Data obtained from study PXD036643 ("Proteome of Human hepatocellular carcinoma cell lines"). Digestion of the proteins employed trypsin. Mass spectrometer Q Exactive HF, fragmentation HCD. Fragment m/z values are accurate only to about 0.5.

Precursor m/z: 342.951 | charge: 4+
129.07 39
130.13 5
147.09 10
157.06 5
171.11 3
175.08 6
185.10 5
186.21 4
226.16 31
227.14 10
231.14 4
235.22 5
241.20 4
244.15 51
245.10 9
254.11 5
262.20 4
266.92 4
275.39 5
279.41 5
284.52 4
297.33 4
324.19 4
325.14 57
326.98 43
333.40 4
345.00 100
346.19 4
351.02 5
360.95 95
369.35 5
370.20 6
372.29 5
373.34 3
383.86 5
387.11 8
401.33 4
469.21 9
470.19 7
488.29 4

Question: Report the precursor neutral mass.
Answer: 1367.775 Da. Working: subtract the proton mass 1.00728 from the m/z, then multiply by 4.

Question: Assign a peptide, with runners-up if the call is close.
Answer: KGKPSSDTVPKPK
Confidence: 0.99

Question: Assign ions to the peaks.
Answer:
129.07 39 y1-H2O
130.13 5 ?
147.09 10 y1
157.06 5 ?
171.11 3 ?
175.08 6 ?
185.10 5 ?
186.21 4 ?
226.16 31 y2-H2O
227.14 10 ?
231.14 4 ?
235.22 5 ?
241.20 4 ?
244.15 51 y2
245.10 9 ?
254.11 5 ?
262.20 4 ?
266.92 4 ?
275.39 5 ?
279.41 5 ?
284.52 4 ?
297.33 4 ?
324.19 4 ?
325.14 57 ?
326.98 43 ?
333.40 4 ?
345.00 100 ?
346.19 4 ?
351.02 5 ?
360.95 95 ?
369.35 5 ?
370.20 6 ?
372.29 5 y3
373.34 3 ?
383.86 5 ?
387.11 8 ?
401.33 4 ?
469.21 9 y4
470.19 7 ?
488.29 4 ?

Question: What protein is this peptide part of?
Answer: DNA topoisomerase 2-beta (TOP2B, Q02880), residues 1496 to 1508.